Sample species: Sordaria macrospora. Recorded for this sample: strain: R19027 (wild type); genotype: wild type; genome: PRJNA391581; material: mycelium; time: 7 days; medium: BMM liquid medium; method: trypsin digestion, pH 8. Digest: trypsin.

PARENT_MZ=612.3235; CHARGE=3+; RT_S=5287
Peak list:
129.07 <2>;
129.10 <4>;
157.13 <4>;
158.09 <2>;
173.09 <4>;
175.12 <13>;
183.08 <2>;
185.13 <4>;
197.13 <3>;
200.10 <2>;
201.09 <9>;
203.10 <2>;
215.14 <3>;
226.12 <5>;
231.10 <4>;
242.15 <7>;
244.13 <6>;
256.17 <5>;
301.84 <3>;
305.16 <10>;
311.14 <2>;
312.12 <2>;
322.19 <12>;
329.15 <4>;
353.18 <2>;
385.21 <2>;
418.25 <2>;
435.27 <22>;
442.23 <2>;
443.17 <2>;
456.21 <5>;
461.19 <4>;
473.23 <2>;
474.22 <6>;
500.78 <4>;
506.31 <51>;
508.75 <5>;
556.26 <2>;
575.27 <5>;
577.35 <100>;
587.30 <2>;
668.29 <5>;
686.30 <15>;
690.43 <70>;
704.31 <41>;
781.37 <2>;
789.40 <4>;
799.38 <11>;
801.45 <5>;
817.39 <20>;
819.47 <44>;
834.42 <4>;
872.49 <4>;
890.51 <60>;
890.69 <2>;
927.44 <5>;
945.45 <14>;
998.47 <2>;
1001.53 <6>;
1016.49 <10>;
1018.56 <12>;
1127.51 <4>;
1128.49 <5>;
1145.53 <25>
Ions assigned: y(5) (577.35), y(6) (690.43), y(8) (890.51), y(4) (506.31), y(7) (819.47), b(6) (704.31), b(10) (1145.53), y(3) (435.27), b(7) (817.39), b(6)-H2O (686.30), b(8) (945.45), y(1) (175.12), y(2) (322.19), y(9) (1018.56), b(7)-H2O (799.38), b(9) (1016.49), y(2)-NH3 (305.16), internal AE (201.09), internal IQ (242.15), b(4) (474.22), b(2) (244.13), b(2)-H2O (226.12), y(7)-H2O (801.45), b(5) (575.27), b(8)-H2O (927.44), b(10)-NH3 (1128.49), b(9) 2+ (508.75), b(4)-H2O (456.21), internal IAA (256.17), internal TETE (461.19), internal TE (231.10), b(10)-H2O (1127.51), internal IA-CO (157.13), y(9)-H2O 2+ (500.78), internal IA (185.13), y(8)-H2O (872.49), a(7) (789.40), internal QAE (329.15), b(3) 2+ (173.09), b(8) 2+ (473.23), y(3)-NH3 (418.25), internal AE-H2O (183.08), y(1)-NH3 (158.09), internal QA (200.10), internal EIQA (442.23), internal TE-CO (203.10), b(9)-H2O (998.47), internal QAE-H2O (311.14), internal AEIA (385.21)
ID: DKTETEIQAEIAAIFR, probability 0.98
Modifications: none
Monoisotopic mass: 1833.9472 Da
Mass error: +0.8 ppm
Explained intensity: 94%
Cleavages seen: 14 of 15
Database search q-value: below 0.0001
Observed mass: 1833.949 Da